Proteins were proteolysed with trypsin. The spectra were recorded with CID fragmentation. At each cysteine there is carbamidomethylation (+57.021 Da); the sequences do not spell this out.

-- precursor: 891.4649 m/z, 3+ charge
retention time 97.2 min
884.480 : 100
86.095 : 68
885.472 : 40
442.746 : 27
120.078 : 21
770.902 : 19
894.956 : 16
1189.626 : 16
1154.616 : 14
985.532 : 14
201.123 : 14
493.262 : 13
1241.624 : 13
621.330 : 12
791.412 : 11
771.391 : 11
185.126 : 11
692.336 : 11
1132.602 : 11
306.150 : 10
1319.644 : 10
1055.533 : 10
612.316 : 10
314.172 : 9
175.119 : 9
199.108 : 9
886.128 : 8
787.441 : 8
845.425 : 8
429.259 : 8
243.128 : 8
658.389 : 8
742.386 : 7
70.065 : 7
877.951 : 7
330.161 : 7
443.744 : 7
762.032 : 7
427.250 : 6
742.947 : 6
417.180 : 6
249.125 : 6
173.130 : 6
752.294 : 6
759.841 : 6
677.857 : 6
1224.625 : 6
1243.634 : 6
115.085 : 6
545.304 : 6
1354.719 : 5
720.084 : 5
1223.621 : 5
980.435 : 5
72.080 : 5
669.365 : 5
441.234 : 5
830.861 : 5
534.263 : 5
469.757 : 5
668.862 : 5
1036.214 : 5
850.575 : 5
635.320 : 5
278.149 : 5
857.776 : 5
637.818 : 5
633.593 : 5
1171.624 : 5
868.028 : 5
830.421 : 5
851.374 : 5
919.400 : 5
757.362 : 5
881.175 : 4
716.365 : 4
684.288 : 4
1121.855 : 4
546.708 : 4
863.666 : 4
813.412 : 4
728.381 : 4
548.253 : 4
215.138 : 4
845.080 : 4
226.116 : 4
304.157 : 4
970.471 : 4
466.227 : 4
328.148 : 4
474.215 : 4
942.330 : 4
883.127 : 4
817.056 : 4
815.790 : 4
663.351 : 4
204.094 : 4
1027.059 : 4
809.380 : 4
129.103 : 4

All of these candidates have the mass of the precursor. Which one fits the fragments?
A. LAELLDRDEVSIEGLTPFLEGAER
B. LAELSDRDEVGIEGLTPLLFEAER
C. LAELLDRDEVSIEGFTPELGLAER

Chosen: C (LAELLDRDEVSIEGFTPELGLAER).

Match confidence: 99%
Annotated peaks:
- 70.065: Imm-P
- 72.080: Imm-V
- 86.095: Imm-L/I
- 120.078: Imm-F
- 173.130: SI-CO internal
- 175.119: y1
- 185.126: b2
- 199.108: TP internal
- 201.123: SI internal
- 249.125: FT internal
- 304.157: y2
- 314.172: b3
- 328.148: TPE internal
- 427.250: b4
- 441.234: TPEL internal
- 442.746: y8++
- 493.262: y9++
- 545.304: y5
- 612.316: b11-H2O++
- 621.330: b11++
- 658.389: y6
- 668.862: b12-H2O++
- 669.365: b12-H2O++ iso1
- 677.857: b12++
- 716.365: y13++
- 742.386: b13++
- 770.902: b14++
- 787.441: y7
- 884.480: y8
- 885.472: parent-H2O+++
- 894.956: b16++
- 985.532: y9
- 1055.533: b9
- 1132.602: y10
- 1154.616: b10
- 1171.624: y11-H2O
- 1189.626: y11
- 1223.621: b11-H2O
- 1224.625: b11-NH3
- 1241.624: b11
- 1354.719: b12